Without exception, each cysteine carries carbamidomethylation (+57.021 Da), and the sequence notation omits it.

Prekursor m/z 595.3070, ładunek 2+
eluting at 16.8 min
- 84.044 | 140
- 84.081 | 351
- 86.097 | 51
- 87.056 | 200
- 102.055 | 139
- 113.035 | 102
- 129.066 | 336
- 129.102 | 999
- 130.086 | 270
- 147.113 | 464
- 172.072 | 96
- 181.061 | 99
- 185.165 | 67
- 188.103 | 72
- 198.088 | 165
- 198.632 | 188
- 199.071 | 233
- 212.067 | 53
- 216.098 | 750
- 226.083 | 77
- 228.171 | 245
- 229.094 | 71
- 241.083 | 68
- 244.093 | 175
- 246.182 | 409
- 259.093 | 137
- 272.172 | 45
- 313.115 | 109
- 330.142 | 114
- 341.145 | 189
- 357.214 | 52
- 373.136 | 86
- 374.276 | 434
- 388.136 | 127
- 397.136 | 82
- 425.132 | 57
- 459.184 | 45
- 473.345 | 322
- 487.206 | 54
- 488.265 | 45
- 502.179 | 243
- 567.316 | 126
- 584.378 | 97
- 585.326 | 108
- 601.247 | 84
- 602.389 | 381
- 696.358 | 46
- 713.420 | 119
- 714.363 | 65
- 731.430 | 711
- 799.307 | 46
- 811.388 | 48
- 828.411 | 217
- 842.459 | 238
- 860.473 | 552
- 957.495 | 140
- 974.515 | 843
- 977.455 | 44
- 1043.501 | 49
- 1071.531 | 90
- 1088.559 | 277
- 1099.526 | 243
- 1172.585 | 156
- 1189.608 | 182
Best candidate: TNNEEEVKVK
Match confidence: confident
Modified residues: none | Calculated mass: 1188.5986 Da | Precursor error: +0.7 ppm | Share of listed intensity explained: 80% | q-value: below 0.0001 | Protein match: Arginine deiminase (arcA, A0AAE6IX00) | Residues: 302-311 | Precursor neutral mass: 1188.599 Da | Stretches of unproven order: none
Peak identities: 84.04 -> imm(E-H2O); 84.08 -> imm(K-NH3); 87.06 -> imm(N); 102.06 -> imm(E); 129.10 -> y1-H2O; 130.09 -> y1-NH3; 147.11 -> y1; 188.10 -> a2; 198.09 -> b2-H2O; 199.07 -> b2-NH3; 216.10 -> b2; 226.08 -> NE-H2O internal; 228.17 -> y2-H2O; 229.09 -> NN internal; 241.08 -> EE-H2O internal; 244.09 -> NE internal; 246.18 -> y2; 259.09 -> EE internal; 313.12 -> b3-NH3; 330.14 -> b3; 357.21 -> y6-H2O²⁺; 373.14 -> NEE internal; 374.28 -> y3; 388.14 -> EEE internal; 459.18 -> b4; 473.35 -> y4; 487.21 -> EEEV internal; 502.18 -> NEEE internal; 584.38 -> y5-H2O; 602.39 -> y5; 713.42 -> y6-H2O; 731.43 -> y6; 799.31 -> b7-NH3; 842.46 -> y7-H2O; 860.47 -> y7; 957.50 -> y8-NH3; 974.52 -> y8; 1043.50 -> b9; 1071.53 -> y9-NH3; 1088.56 -> y9; 1189.61 -> prec

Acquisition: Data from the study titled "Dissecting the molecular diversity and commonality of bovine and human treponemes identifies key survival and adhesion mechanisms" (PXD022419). Sample conditions: organism: Treponema phagedenis; material: cell pellet. The proteins underwent trypsin digestion. The instrument in this experiment was Q Exactive.